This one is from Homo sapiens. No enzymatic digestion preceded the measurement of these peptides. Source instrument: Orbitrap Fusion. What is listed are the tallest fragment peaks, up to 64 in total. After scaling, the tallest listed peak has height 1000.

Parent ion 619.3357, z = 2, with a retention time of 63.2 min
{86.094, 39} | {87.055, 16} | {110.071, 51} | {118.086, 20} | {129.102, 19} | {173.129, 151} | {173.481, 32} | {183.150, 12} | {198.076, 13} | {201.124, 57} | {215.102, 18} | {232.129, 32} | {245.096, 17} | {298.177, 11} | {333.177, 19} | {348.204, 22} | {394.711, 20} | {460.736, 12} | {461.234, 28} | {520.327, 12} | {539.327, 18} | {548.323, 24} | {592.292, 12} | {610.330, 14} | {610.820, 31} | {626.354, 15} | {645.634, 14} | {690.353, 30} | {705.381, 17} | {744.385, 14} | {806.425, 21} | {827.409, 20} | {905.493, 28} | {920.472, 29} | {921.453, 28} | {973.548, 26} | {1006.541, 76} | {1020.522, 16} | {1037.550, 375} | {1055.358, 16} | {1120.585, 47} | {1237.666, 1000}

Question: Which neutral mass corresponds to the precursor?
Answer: Subtract 1.00728 from the m/z and multiply the result by 2: 1236.657 Da.

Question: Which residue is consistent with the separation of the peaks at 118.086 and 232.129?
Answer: The gap equals 114.043 and corresponds to asparagine (N), which has a residue mass of 114.043.

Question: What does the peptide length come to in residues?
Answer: Residues: 11.

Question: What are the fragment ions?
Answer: 1237.666 -> p; 1037.550 -> y9; 173.129 -> a2; 1006.541 -> b9; 201.124 -> b2; 110.071 -> imm. H; 1120.585 -> b10; 86.094 -> imm. L/I; 232.129 -> y2; 610.820 -> p-NH3 2+; 690.353 -> y6; 905.493 -> b8; 973.548 -> y9-CH4SO; 548.323 -> b5; 348.204 -> int PIH; 118.086 -> y1; 827.409 -> y7; 333.177 -> y3; 215.102 -> y2-NH3; 245.096 -> int PM[Oxidation]; 705.381 -> int PIHPM[Oxidation]I; 1020.522 -> y9-NH3; 87.055 -> imm. N; 626.354 -> y6-CH4SO; 610.330 -> p-H2O 2+; 592.292 -> int PIHPM[Oxidation]; 520.327 -> a5; 298.177 -> b3

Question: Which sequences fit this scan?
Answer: SLPIHPM[Oxidation]ITNV
P(correct): 0.99

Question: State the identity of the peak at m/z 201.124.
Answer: The signal at m/z 201.124 corresponds to b2, namely the first 2 residues (SL), charge 1+.

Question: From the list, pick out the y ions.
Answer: y1, y2, y3, y6, y7 and y9.

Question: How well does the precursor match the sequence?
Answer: Referenced to the computed m/z of 619.3341, the error is +2.6 ppm.